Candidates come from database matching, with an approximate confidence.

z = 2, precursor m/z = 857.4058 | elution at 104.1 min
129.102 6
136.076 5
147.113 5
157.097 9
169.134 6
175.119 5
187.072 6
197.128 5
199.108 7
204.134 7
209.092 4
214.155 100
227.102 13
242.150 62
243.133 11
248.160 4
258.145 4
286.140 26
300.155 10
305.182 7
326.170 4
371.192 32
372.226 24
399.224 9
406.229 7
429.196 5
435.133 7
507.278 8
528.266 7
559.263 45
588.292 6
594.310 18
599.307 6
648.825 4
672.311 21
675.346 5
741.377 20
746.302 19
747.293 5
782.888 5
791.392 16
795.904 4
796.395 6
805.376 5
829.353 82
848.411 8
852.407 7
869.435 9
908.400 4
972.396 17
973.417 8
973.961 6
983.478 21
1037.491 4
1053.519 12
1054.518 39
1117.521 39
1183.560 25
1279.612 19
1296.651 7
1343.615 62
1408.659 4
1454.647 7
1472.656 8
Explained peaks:
  147.11 y_1
  372.23 y_3
  848.41 y_7
  1117.52 y_10
  559.26 y_10(2+)
  1343.62 y_12
  672.31 y_12(2+)
  1472.66 y_13
  242.15 b_2
  371.19 b_3
  129.10 y_1-H2O
  258.15 y_2-NH3
  1053.52 y_10-CH4SO
  1279.61 y_12-CH4SO
  1408.66 y_13-CH4SO
  1454.65 y_13-H2O
  214.16 a_2
  199.11 EP-CO internal
  209.09 EP-H2O internal
  227.10 EP internal
  243.13 LE internal
Putative peptide: (cam)-ALEPEPGDM(ox)LTDPQK (65%)
Observed mass: 1712.797 Da

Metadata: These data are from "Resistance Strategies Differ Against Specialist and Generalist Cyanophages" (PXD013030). Conditions of this sample: organism: Synechococcus; treatment: cyanophage infection. The digestion used trypsin. MS2 spectra: HCD, acquired on Q Exactive.